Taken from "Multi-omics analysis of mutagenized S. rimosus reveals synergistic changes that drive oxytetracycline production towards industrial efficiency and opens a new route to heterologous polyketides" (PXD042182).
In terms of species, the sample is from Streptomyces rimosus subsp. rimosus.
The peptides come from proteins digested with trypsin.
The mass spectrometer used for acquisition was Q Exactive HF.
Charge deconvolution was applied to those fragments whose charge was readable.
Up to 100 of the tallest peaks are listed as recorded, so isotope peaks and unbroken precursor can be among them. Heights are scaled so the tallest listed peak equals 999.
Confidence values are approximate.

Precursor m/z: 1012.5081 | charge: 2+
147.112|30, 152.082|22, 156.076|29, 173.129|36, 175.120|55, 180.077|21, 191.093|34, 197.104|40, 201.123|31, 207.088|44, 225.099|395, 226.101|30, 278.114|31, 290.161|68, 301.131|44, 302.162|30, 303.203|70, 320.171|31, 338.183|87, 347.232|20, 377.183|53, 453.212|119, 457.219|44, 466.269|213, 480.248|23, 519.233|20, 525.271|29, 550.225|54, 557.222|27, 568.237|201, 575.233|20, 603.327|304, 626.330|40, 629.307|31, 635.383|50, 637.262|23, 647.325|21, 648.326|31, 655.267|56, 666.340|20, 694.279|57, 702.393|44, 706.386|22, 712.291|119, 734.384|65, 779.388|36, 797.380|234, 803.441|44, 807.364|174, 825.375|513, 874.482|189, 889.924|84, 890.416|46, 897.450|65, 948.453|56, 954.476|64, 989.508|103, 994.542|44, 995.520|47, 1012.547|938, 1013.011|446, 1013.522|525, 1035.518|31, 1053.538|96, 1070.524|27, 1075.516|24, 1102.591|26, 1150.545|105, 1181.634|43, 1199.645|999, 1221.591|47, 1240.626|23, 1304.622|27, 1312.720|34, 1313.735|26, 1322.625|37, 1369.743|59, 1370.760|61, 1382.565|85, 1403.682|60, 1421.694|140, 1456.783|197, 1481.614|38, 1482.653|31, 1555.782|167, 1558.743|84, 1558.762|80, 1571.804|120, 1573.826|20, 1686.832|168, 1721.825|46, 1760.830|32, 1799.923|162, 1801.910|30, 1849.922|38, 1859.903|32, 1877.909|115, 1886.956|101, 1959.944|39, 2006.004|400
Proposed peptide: HSIDDSGLPLDATVHYGVK
P(correct): 0.99
Modifications: none
Chemical formula: C89H138N24O30
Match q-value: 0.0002
Ions assigned: 147.11 -> y1, 303.20 -> y3, 466.27 -> y4, 603.33 -> y5, 702.39 -> y6, 803.44 -> y7, 874.48 -> y8, 989.51 -> y9, 1102.59 -> y10, 1199.65 -> y11, 1312.72 -> y12, 1369.74 -> y13, 1456.78 -> y14, 1571.80 -> y15, 1686.83 -> y16, 1799.92 -> y17, 1886.96 -> y18, 225.10 -> b2, 338.18 -> b3, 453.21 -> b4, 568.24 -> b5, 655.27 -> b6, 712.29 -> b7, 825.38 -> b8, 1035.52 -> b10, 1150.55 -> b11, 1221.59 -> b12, 1322.63 -> b13, 1421.69 -> b14, 1558.74 -> b15, 1721.83 -> b16, 889.92 -> b17++, 1877.91 -> b18, 1181.63 -> y11-H2O, 207.09 -> b2-H2O, 320.17 -> b3-H2O, 550.23 -> b5-H2O, 637.26 -> b6-H2O, 694.28 -> b7-H2O, 807.36 -> b8-H2O, 1304.62 -> b13-H2O, 1403.68 -> b14-H2O, 1760.83 -> b17-H2O, 1859.90 -> b18-H2O, 197.10 -> a2, 797.38 -> a8, 1849.92 -> a18, 173.13 -> int. SI-CO, 201.12 -> int. SI, 301.13 -> int. HY, 457.22 -> int. VHYG, 226.10 -> b2 isotope, 1313.74 -> y12 isotope